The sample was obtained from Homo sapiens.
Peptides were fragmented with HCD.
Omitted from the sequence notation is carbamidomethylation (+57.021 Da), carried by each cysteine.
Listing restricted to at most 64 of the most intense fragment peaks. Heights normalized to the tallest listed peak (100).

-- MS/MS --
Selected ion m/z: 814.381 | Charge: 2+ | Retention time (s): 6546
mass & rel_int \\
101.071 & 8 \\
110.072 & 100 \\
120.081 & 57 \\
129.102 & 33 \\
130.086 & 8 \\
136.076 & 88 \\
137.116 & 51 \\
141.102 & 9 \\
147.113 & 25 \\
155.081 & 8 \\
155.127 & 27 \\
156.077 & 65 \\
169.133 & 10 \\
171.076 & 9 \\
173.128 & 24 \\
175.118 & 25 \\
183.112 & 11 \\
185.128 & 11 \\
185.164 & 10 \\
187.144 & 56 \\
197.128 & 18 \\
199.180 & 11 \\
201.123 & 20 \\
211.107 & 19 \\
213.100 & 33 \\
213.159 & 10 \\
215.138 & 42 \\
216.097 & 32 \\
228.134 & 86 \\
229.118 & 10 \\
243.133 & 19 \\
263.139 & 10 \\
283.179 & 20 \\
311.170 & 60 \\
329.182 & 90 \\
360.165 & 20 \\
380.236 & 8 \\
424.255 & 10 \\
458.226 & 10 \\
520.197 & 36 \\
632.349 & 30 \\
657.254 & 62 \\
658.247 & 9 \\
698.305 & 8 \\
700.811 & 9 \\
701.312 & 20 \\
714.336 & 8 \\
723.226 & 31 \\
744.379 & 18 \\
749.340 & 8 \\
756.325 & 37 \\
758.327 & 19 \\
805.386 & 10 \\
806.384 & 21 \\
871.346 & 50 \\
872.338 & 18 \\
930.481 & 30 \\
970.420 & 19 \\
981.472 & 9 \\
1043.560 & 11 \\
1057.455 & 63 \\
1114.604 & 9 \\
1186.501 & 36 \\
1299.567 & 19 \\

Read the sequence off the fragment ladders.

The neutral mass is 1626.747 Da for the 2+ precursor at m/z 814.381.

y ions in order from the C-terminus, measured from water plus a proton (19.018):
y1 156.077: +137.059 = H
y2 213.100: +57.023 = G
y3 360.165: +147.065 = F
y4 520.197: +160.032 = C(+57.02)
y5 657.254: +137.057 = H
y6 756.325: +99.071 = V
y7 871.346: +115.021 = D
y8 970.420: +99.074 = V
y9 1057.455: +87.035 = S
y10 1186.501: +129.046 = E
y11 1299.567: +113.066 = L/I
From the final y ion to the whole peptide (MH+): 328.19 = residues not identified by this step

b ions in order from the N-terminus, measured from a proton (1.007):
b2 228.134: +227.127 = tentatively A + R, or L/I + N, or Q + V, order unknown
b3 329.182: +101.048 = T

Partial sequence: (227.127 Da)TLESVDVHCFGH. L is written for L/I.

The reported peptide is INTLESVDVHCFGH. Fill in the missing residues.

The gap of 227.127 is IN, calculated 227.127.
Total: 1626.746 Da calculated, 1626.747 Da from the precursor.

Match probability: 0.99
Peak identities:
110.072	immonium H
329.182	b3
228.134	b2
156.077	y1
1057.455	y9
657.254	y5
311.170	b3-H2O
120.081	immonium F
187.144	int TL-CO
871.346	y7
215.138	int TL
756.325	y6
1186.501	y10
520.197	y4
213.100	y2
216.097	int NT
360.165	y3
243.133	int LE
970.420	y8
1299.567	y11
211.107	b2-NH3
197.128	int TL-H2O
805.386	p-H2O++
424.255	b4-H2O
458.226	int NTLE
700.811	y12++
749.340	y13-NH3++